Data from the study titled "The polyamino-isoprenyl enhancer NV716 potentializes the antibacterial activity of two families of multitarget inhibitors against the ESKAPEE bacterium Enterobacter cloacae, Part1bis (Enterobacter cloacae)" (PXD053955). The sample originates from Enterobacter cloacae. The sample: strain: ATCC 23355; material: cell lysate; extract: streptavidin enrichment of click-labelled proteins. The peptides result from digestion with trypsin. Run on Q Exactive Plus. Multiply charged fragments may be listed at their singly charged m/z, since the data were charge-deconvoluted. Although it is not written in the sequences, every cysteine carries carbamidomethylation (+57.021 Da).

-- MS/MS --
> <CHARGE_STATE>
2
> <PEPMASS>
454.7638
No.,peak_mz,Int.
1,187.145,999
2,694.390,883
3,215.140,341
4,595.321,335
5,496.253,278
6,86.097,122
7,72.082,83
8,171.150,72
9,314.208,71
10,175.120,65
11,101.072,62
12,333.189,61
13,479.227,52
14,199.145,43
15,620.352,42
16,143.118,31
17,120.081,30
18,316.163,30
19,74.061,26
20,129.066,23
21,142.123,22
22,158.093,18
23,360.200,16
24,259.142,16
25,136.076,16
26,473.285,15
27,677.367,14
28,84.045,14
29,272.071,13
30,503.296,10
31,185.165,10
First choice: TIVVYGTR 0.99
Molecular formula: C41H69N11O12; Precursor error: +0.4 ppm; Cleavages seen: 5 of 7; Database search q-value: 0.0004; Species: Enterobacter cloacae; Stretches of unproven order: T1-I2, G6-T7
Matched peaks:
187.145  a2
694.390  y6
215.140  b2
595.321  y5
496.253  y4
86.097  imm(L/I)
72.082  imm(V)
171.150  internal VV-CO
314.208  b3
175.120  y1
333.189  y3
479.227  y4-NH3
199.145  internal VV
316.163  y3-NH3
74.061  a1
158.093  y1-NH3
259.142  y2-NH3
136.076  imm(Y)
677.367  y6-NH3